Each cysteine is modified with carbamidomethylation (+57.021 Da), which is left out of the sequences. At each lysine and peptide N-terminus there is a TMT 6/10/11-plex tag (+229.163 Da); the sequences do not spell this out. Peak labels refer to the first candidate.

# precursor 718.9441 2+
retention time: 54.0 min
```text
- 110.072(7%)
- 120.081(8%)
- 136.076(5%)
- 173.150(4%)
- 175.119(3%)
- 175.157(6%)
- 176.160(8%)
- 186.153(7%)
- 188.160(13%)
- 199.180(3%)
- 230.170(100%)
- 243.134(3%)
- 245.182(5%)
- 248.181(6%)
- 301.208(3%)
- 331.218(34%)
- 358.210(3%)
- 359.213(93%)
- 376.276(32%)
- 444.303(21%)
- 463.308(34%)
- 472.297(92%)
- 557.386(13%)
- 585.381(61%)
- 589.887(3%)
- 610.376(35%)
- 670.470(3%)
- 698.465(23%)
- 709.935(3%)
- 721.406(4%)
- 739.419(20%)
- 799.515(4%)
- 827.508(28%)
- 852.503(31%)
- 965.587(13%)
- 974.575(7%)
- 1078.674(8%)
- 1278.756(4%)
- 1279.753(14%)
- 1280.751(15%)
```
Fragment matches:
- 120.08: imm F
- 230.17: cleaved tag
- 243.13: int. LE
- 331.22: a1
- 359.21: b1
- 376.28: y1
- 444.30: a2
- 463.31: y2
- 472.30: b2
- 557.39: a3
- 585.38: b3
- 610.38: y3
- 670.47: a4
- 698.47: b4
- 709.94: precursor-18^2
- 721.41: y4-18
- 739.42: y4
- 799.52: a5
- 827.51: b5
- 852.50: y5
- 965.59: y6
- 974.58: b6
- 1078.67: y7
Best match: ELILEFSK
Confidence: confident
Elemental formula: C62[13C]8H115N11[15N]2O18
Mass error: +3.1 ppm
Explained intensity: 86%
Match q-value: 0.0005
Observed mass: 1435.874 Da

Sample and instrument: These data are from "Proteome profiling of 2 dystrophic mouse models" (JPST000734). The specimen is from Mus musculus. Sample conditions: strain: C57BL/6 background; material: tibialis anterior muscle; health: mixed: healthy and Duchenne muscular dystrophy models; multiplexed genotypes: wild type, mdx, mdx52 (3 mice each); fraction: IEF fraction 47. The proteins had been digested by trypsin. Instrument used: Q Exactive. Fragmentation used: HCD.